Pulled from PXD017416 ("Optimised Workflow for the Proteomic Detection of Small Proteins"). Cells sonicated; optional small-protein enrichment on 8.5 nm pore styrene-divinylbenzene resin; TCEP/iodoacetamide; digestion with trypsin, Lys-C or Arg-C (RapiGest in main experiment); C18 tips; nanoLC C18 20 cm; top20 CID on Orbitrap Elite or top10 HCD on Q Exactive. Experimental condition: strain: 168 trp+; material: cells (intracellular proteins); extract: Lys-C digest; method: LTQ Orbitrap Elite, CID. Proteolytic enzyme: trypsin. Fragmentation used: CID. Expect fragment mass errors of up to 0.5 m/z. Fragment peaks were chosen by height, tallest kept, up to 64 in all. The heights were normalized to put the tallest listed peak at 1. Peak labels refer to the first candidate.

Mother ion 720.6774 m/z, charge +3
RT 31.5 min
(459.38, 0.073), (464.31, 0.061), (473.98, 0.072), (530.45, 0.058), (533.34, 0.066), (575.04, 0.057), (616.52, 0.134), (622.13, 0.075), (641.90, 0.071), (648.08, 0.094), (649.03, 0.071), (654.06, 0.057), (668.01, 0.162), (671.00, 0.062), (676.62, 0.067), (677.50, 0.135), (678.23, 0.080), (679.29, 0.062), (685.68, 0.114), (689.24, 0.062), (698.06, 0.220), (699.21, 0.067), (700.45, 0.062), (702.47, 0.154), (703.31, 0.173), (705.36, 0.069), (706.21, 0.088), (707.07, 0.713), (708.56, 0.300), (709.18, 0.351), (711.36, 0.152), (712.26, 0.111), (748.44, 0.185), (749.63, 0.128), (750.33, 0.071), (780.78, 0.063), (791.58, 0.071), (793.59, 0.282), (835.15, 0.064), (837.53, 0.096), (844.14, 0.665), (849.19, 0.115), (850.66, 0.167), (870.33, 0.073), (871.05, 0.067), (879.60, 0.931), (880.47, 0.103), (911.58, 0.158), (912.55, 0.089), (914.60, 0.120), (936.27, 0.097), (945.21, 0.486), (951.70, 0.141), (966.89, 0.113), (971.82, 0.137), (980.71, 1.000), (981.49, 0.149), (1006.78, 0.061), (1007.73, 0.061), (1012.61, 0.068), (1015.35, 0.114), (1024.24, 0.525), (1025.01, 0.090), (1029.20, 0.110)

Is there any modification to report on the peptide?
Modifications to report: none.

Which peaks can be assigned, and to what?
m/z 464.31: y3
m/z 677.50: y5
m/z 748.44: y6
m/z 911.58: y7
m/z 1012.61: y8
m/z 793.59: y13++
m/z 844.14: y14++
m/z 879.60: y15++
m/z 945.21: y16++
m/z 980.71: y17++
m/z 1024.24: y18++
m/z 473.98: b9++
m/z 575.04: b11++
m/z 707.07: b13++
m/z 849.19: b16++
m/z 914.60: b17++
m/z 616.52: b12-H2O++
m/z 698.06: b13-H2O++
m/z 912.55: y7 M+1

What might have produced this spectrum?
ISAMATSQRDSTYANVMWK
Probability: 99%

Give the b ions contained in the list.
b9, b11, b13, b16 and b17.

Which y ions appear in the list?
y3, y5, y6, y7, y8, y13, y14, y15, y16, y17 and y18.

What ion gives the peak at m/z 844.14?
The peak at m/z 844.14 is assigned to y14++, which represents the last 14 residues (TSQRDSTYANVMWK), charge 2+.

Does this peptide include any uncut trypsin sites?
1: after R9.